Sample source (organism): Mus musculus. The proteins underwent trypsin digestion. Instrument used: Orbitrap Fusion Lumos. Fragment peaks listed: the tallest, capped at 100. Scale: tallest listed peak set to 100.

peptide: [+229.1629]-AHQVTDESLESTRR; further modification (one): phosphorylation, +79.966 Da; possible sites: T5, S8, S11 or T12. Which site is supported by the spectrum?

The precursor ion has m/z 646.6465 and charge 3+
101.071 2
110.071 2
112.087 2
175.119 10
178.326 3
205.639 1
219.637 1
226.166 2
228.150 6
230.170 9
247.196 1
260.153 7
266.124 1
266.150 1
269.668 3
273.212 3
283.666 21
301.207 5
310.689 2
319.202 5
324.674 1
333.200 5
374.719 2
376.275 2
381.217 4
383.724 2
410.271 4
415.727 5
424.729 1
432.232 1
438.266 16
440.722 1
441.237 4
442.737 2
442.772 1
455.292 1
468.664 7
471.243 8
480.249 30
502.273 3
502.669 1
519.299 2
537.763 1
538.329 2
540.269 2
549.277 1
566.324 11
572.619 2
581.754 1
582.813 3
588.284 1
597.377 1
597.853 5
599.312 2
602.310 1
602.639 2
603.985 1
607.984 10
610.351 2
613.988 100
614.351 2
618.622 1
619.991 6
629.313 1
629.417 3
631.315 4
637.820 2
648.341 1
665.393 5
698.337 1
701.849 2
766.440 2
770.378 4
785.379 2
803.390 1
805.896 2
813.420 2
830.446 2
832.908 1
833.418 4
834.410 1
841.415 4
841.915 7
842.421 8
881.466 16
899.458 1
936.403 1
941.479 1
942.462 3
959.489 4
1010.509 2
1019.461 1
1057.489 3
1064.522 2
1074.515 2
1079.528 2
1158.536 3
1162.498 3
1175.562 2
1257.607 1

The modified residue is S8: [+229.1629]-AHQVTDES[+79.9663]LESTRR. b(5)^2+ at 383.724, b(6)^2+ at 441.237 and b(6) at 881.466 can be explained by S8 but not by T5. What is seen for y(4)^2+ at 260.153, y(6)^2+ at 381.217 and y(4) at 519.299 fits S8 and does not fit S11. What is seen for y(4)^2+ at 260.153, y(6)^2+ at 381.217 and y(4) at 519.299 fits S8 and does not fit T12.

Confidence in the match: almost certain, 99%
Peak assignments: immonium Q at 101.071, immonium H at 110.071, immonium R-NH3 at 112.087, y(1) at 175.119, b(2)^2+ at 219.637, tag ion at 230.170, y(4)^2+ at 260.153, int HQ at 266.124, a(1) at 273.212, b(3)^2+ at 283.666, b(1) at 301.207, y(5)^2+ at 324.674, b(4)^2+ at 333.200, b(5)-H2O^2+ at 374.719, y(6)^2+ at 381.217, b(5)^2+ at 383.724, a(2) at 410.271, y(7)-H3PO4^2+ at 415.727, b(6)-H2O^2+ at 432.232, b(2) at 438.266, b(6)^2+ at 441.237, y(8)-H3PO4^2+ at 480.249, y(4)-NH3 at 502.273, y(4) at 519.299, y(9)-H3PO4^2+ at 537.763, a(3) at 538.329, b(8)-H3PO4^2+ at 540.269, b(3) at 566.324, y(10)-H3PO4^2+ at 588.284, precursor-H3PO4^3+ at 613.988, y(5)-NH3 at 631.315, y(11)-H3PO4^2+ at 637.820, y(5) at 648.341, b(4) at 665.393, y(12)-H3PO4^2+ at 701.849, b(5) at 766.440, y(13)-H3PO4^2+ at 770.378, y(7)-H3PO4 at 830.446, b(13)-H3PO4^2+ at 833.418, b(6) at 881.466, y(8)-H3PO4 at 959.489, b(7) at 1010.509, y(9)-H3PO4 at 1074.515, b(8)-H3PO4 at 1079.528, y(10)-H3PO4 at 1175.562